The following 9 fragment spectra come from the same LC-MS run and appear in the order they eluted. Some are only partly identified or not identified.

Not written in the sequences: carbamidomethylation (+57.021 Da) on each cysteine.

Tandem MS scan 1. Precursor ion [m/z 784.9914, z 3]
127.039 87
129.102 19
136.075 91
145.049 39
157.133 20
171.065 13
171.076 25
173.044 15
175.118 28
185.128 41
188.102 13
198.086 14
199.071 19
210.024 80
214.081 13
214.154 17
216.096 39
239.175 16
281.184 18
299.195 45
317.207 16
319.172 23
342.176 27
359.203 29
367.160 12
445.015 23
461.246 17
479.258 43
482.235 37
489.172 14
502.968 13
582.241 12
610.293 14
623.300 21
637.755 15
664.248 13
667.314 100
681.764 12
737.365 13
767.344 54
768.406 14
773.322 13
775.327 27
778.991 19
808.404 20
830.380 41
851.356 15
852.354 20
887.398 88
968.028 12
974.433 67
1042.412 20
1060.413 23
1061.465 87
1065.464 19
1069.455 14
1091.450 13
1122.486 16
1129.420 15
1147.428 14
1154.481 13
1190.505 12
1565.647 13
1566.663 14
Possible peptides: {"QSSYGQHGSGSSQ[Deamidated]SSGYGQYGSR": "60%", "QSSYGQ[Deamidated]HGSGSSQSSGYGQYGSR": "30%"}
Same sequence; the site is what is uncertain.
Observed mass: 2351.952 Da
Marked peaks for the first candidate: y1 (175.118); y3 (319.172); y4 (482.235); y5 (610.293); y6 (667.314); y7 (830.380); y8 (887.398); y9 (974.433); y10 (1061.465); y11 (1190.505); y16 (1565.647); b2 (216.096); b12++ (582.241); b2-H2O (198.086); b2-NH3 (199.071); b13-H2O++ (637.755); b14-NH3++ (681.764); a2 (188.102); parent-H2O+++ (778.991); imm(Y) (136.075); y16 isotope (1566.663)

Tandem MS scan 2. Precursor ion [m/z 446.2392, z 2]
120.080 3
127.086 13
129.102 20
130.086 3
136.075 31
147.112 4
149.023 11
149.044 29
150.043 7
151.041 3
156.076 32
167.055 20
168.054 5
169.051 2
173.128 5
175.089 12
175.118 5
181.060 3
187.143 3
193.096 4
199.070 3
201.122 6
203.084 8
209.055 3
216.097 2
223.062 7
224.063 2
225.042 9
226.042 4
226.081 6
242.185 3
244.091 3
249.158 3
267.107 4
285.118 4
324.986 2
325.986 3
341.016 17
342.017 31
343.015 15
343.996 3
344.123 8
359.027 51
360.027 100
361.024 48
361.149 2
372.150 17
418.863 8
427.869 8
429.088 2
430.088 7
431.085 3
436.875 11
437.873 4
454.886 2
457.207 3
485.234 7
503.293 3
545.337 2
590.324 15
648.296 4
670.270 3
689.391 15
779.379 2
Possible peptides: {"AMVSQLSR": "65%"}
Observed mass: 890.464 Da
Marked peaks: y1 (175.118); y4 (503.293); y5 (590.324); y6 (689.391); b2 (203.084); a2 (175.089)

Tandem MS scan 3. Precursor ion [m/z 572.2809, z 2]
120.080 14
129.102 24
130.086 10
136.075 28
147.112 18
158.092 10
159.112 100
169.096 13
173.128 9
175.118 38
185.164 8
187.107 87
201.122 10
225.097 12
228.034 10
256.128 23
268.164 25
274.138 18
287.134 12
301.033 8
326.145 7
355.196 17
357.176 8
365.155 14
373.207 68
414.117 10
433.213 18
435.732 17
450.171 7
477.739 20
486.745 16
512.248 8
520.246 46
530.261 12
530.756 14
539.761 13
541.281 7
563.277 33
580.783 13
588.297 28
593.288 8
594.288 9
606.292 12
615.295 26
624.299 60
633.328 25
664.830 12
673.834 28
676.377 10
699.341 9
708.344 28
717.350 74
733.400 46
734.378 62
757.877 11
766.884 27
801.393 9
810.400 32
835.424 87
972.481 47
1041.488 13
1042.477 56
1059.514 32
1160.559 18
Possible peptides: {"EGSHGLSMLGR": "80%"}
Observed mass: 1142.547 Da
Marked peaks: y1 (175.118); y6 (676.377); y7 (733.400); y8++ (435.732); y1-NH3 (158.092); b5-H2O (450.171); parent-H2O++ (563.277)

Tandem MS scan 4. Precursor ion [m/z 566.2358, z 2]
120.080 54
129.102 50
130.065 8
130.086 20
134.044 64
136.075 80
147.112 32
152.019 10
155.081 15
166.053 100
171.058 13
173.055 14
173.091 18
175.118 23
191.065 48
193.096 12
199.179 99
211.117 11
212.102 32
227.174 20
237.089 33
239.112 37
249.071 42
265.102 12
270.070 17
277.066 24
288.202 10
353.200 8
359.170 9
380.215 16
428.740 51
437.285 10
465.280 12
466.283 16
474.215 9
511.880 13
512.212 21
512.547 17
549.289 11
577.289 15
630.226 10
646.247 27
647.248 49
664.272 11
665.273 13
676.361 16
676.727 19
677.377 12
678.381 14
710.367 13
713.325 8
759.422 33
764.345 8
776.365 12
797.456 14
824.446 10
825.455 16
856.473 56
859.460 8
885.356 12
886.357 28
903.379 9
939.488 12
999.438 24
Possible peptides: {"YDKIEDMAM[Oxidation]": "40%"}
Observed mass: 1130.457 Da
Marked peaks: y1 (166.053); y2 (237.089); b6 (764.345); y2-CH4SO (173.091); imm(Y) (136.075)

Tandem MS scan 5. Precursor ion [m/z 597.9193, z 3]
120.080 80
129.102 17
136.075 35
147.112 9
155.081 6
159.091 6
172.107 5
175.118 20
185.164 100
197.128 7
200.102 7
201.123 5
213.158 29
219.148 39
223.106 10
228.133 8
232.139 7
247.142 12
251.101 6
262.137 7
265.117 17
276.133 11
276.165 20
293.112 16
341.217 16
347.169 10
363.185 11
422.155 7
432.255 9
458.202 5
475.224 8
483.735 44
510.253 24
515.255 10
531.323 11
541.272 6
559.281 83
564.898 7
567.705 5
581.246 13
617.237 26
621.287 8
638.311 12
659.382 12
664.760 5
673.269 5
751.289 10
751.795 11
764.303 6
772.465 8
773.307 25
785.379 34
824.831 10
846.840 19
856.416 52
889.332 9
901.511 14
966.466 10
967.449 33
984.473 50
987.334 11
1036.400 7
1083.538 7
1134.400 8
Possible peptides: {"VFAENEYGIGDPGETR and a calcium ion in place of two protons (+37.947 Da), position not fixed by the fragments": "40%"}
Observed mass: 1790.736 Da
Marked peaks: y1 (175.118); y2 (276.165); y5 (559.281); y12++ (673.269); y14++ (773.307); y15++ (846.840); y15+++ (564.898); b2 (247.142); y4-NH3++ (223.106); y5-H2O (541.272); y12-NH3++ (664.760); y14-H2O++ (764.303); a2 (219.148); GIG internal (228.133); imm(F) (120.080); imm(Y) (136.075)

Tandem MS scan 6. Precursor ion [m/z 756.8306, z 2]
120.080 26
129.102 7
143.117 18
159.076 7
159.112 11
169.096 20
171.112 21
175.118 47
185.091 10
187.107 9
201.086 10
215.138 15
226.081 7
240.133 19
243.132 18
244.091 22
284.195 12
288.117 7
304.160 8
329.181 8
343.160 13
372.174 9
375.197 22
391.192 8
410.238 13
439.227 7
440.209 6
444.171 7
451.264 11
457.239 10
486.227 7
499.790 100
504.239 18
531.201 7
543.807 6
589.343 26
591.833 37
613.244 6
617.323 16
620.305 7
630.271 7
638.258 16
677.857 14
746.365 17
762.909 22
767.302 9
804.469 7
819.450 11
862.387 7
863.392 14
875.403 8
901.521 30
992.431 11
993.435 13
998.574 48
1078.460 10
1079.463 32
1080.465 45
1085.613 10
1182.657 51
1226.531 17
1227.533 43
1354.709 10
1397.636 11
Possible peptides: {"IEELEEEIEAER and an aluminium ion in place of three protons (+23.958 Da), position not fixed by the fragments": "45%", "IEELEEELEAER, carrying an aluminium ion in place of three protons (+23.958 Da) at an undetermined site": "45%"}
These differ only by I and L, which have the same mass.
Observed mass: 1511.647 Da
Marked peaks for the first candidate: y1 (175.118); y2 (304.160); y3 (375.197); y4 (504.239); y5 (617.323); y6 (746.365); y7 (875.403); b2 (243.132); b3 (372.174); b5 (638.258); b6 (767.302); y4-H2O (486.227); a2 (215.138)

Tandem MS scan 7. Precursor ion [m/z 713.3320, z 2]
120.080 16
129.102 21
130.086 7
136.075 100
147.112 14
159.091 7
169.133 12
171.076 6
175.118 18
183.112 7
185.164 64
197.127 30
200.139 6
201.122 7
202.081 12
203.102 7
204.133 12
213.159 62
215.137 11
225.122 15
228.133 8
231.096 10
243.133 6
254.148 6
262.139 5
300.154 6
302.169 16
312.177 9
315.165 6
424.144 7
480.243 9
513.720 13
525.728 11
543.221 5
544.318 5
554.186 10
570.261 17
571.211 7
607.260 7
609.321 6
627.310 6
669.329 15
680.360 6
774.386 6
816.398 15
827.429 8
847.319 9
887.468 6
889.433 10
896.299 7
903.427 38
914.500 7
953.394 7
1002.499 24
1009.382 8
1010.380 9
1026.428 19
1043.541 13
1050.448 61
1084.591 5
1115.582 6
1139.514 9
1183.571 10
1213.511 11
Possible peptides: {"VLYPN[Ammonia-loss]DNFFEGK": "35%", "VLYPNDN[Ammonia-loss]FFEGK": "35%"}
Same sequence; the site is what is uncertain.
Observed mass: 1424.649 Da
Marked peaks for the first candidate: y1 (147.112); y2 (204.133); y4 (480.243); y5 (627.310); y8 (953.394); y9 (1050.448); y9++ (525.728); y10 (1213.511); y10++ (607.260); b2 (213.159); y1-H2O (129.102); y1-NH3 (130.086); y3-H2O (315.165); a2 (185.164); PN[Ammonia-loss]DN internal (424.144); PN[Ammonia-loss]DNF internal (571.211); imm(F) (120.080); imm(Y) (136.075)

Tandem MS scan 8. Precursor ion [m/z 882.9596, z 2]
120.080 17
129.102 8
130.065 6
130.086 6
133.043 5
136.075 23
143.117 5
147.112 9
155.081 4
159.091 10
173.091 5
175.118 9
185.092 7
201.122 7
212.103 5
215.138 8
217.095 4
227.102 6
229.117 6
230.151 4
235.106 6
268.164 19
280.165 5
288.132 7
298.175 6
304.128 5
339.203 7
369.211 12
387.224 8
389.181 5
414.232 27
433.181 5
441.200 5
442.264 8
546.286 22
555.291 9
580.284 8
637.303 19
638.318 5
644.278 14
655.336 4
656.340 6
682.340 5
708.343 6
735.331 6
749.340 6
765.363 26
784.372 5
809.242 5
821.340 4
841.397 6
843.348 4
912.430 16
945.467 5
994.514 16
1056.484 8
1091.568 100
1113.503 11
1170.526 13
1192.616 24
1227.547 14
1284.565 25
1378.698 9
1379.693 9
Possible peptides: {"ATLTWTPPLED[Dehydrated]GGSPIK": "65%", "ATLTWTPPLEDGGS[Dehydrated]PIK": "20%"}
Same sequence; the site is what is uncertain.
Observed mass: 1763.905 Da
Marked peaks for the first candidate: y1 (147.112); y7 (655.336); y8 (784.372); y10 (994.514); y11 (1091.568); y11++ (546.286); y12 (1192.616); y13 (1378.698); b2 (173.091); b4 (387.224); y1-H2O (129.102); y1-NH3 (130.086); y7-NH3 (638.318); b2-H2O (155.081); b3-H2O (268.164); b4-H2O (369.211); b5-H2O (555.291); b6-H2O (656.340); SPI-H2O internal (280.165); SPI internal (298.175); TWT internal (389.181); imm(W) (159.091); y13 isotope (1379.693)

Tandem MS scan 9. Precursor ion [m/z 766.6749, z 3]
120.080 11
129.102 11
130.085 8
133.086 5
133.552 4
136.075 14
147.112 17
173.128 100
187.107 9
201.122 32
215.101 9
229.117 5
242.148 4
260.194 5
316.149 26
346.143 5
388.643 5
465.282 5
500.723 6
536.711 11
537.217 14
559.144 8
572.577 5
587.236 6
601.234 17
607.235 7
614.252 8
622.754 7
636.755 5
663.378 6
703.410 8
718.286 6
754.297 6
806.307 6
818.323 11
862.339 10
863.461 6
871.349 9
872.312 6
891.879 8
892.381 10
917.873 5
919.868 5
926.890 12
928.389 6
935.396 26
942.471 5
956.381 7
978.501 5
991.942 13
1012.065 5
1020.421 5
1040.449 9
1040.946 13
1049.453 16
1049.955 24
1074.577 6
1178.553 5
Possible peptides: {"SLDLSGQAFDEAYAEFQQLK with a calcium ion in place of two protons (+37.947 Da) (unlocalised)": "40%"}
Observed mass: 2297.003 Da
Marked peaks: y1 (147.112); y2 (260.194); y5 (663.378); y7 (863.461); y15++ (891.879); y16++ (935.396); y17++ (991.942); y18++ (1049.453); b2 (201.122); b3 (316.149); y1-H2O (129.102); y1-NH3 (130.085); y16-NH3++ (926.890); y18-H2O++ (1040.449); y18-NH3++ (1040.946); a2 (173.128); LD internal (229.117); QL internal (242.148); imm(F) (120.080); imm(Y) (136.075); y15++ isotope (892.381); y18++ isotope (1049.955)

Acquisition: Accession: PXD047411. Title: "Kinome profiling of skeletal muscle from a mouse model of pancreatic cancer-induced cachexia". Source species: Mus musculus. The study examines how pancreatic cancer-induced cachexia changes the active kinome of skeletal muscle. Mice received orthotopic pancreatic cancer cells or a sham surgery. Quadriceps muscle was collected when tumour-bearing mice showed cachexia and was profiled by kinase inhibitor bead enrichment and LC-MS/MS. Sample details: strain: C57BL/6J; material: quadriceps muscle; extract: multiplexed kinase inhibitor bead enrichment. Digested with trypsin. The peptide ions were fragmented by HCD; the mass spectrometer was Q Exactive HF.